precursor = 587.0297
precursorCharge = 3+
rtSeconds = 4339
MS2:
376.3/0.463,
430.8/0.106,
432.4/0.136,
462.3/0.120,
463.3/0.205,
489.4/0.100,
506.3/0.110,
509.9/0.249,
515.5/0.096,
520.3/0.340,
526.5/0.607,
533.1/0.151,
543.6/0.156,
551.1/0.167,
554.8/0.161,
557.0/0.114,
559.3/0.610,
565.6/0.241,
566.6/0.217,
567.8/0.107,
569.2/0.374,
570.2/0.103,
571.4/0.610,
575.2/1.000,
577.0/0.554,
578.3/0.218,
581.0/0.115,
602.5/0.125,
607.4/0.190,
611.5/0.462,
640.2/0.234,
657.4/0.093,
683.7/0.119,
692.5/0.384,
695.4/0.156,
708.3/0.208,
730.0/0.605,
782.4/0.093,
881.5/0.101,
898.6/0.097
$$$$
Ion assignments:
376.3 y1 +K[TMT6plex]
463.3 y2 +S
520.3 y3 +G
607.4 y4 +S
708.3 y5 +T
489.4 y7²⁺ +VK[Acetyl]
533.1 y8²⁺ +S
695.4 b5
782.4 b6 +S
881.5 b7 +V
526.5 b8²⁺ +K[Acetyl]
577.0 b9²⁺ +T
692.5 b12²⁺ +SGS
432.4 b7-H2O²⁺
567.8 b9-H2O²⁺
611.5 b10-H2O²⁺
Top hit: [TMT6plex]-GVPVISVK[Acetyl]TSGSK[TMT6plex] [firm, 99%]
Chemical formula: C73[13C]8H141N17[15N]2O23 | Calculated mass: 1758.0657 Da | Bonds covered: 8 of 12 | Protein match: Scaffold attachment factor B1 (SAFB, Q15424) | Species: Homo sapiens | Measured neutral mass: 1758.067 Da

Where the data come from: The specimen is from Homo sapiens. For digestion, trypsin was used. Fragmentation by CID; spectra measured on Orbitrap Fusion. Fragment masses are of low resolution, good to about 0.5 m/z.